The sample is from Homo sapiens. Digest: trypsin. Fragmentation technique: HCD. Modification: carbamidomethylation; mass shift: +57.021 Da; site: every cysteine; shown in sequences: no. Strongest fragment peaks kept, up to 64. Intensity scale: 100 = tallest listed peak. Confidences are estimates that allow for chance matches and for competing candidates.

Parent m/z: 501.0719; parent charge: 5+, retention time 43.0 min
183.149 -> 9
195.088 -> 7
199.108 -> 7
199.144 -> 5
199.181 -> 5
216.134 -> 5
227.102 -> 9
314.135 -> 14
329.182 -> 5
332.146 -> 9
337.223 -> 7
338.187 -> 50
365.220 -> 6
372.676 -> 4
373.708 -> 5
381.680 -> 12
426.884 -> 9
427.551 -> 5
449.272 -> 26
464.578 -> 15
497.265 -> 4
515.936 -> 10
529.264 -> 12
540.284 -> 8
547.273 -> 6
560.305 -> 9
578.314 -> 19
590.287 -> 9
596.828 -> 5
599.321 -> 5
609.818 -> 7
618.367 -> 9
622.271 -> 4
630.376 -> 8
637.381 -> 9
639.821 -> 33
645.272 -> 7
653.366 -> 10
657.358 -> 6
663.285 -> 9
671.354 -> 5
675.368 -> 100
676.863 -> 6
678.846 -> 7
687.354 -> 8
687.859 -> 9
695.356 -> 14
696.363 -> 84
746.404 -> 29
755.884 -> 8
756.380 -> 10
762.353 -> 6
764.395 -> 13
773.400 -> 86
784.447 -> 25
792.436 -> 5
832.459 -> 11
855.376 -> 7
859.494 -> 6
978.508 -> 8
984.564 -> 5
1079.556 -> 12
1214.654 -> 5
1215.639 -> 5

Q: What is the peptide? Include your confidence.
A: GHHTETVFNRVLPGPIAPESSKK
Certainty: 99%

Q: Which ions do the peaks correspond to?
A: [(675.368, "y6"), (773.400, "b14++"), (696.363, "b12++"), (338.187, "y6++"), (639.821, "b11++"), (746.404, "y7"), (449.272, "y4"), (578.314, "y5"), (464.578, "b12+++"), (314.135, "b3-H2O"), (764.395, "b14-H2O++"), (529.264, "internal-PESSK"), (381.680, "b7++"), (515.936, "b14+++"), (426.884, "b11+++"), (590.287, "b10++"), (560.305, "y5-H2O"), (227.102, "internal-PE"), (663.285, "b6"), (332.146, "b3"), (687.859, "b12-H2O++ 13C"), (687.354, "b12-H2O++"), (645.272, "b6-H2O"), (195.088, "b2"), (199.108, "internal-PE-CO"), (657.358, "y6-H2O"), (859.494, "y8"), (762.353, "b7"), (365.220, "internal-LPGP"), (329.182, "y6-H2O++"), (373.708, "y7++"), (216.134, "y4-H2O++"), (372.676, "b7-H2O++")]

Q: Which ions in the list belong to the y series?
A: y4, y5, y6, y7 and y8.

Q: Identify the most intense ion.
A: The peak at m/z 675.368 belongs to y6, i.e. the last 6 residues (PESSKK), charge 1+.